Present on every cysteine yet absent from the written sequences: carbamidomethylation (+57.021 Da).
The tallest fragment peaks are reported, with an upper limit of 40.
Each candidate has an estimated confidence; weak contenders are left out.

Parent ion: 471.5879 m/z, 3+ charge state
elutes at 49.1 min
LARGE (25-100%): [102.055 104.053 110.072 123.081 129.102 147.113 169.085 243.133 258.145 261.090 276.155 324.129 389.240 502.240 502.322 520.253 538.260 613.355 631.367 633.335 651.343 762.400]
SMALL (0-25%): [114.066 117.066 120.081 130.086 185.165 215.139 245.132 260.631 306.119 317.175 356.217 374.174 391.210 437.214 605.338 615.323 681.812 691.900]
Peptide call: EGHLTLMELLEK - high, 99%
Modifications: none
Chemical formula: C62H105N15O20S
Calculated monoisotopic mass: 1411.7381 Da
Precursor error: +2.7 ppm
Explained intensity: 83%
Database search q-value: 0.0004
Protein: Dihydroorotase (pyrC, B0MGI9)
Protein's organism: Anaerostipes caccae
Measured neutral mass: 1411.742 Da
Fragment ions: 104.053 = M immonium | 631.367 = y5 | 520.253 = b5-18 | 258.145 = y2-18 | 633.335 = b6-18 | 147.113 = y1 | 389.240 = y3 | 129.102 = y1-18 | 651.343 = b6 | 502.322 = y4 | 276.155 = y2 | 762.400 = y6 | 110.072 = H immonium | 538.260 = b5 | 102.055 = a1 | 324.129 = b3 | 613.355 = y5-18 | 261.090 = ME internal | 243.133 = EL internal | 215.139 = LT internal | 130.086 = y1-17 | 374.174 = LME internal | 306.119 = b3-18 | 260.631 = b5-18^2 | 437.214 = b4 | 245.132 = LM internal | 356.217 = ELL internal | 605.338 = y10-17^2 | 317.175 = b6-18^2

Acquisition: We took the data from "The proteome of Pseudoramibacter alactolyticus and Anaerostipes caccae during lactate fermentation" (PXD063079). Organisms in this study: Anaerostipes caccae and Pseudoramibacter alactolyticus. Sample details: material: cells; time: mid-exponential phase. The sample was digested using trypsin. The instrument in this experiment was Q Exactive; ions were fragmented by HCD.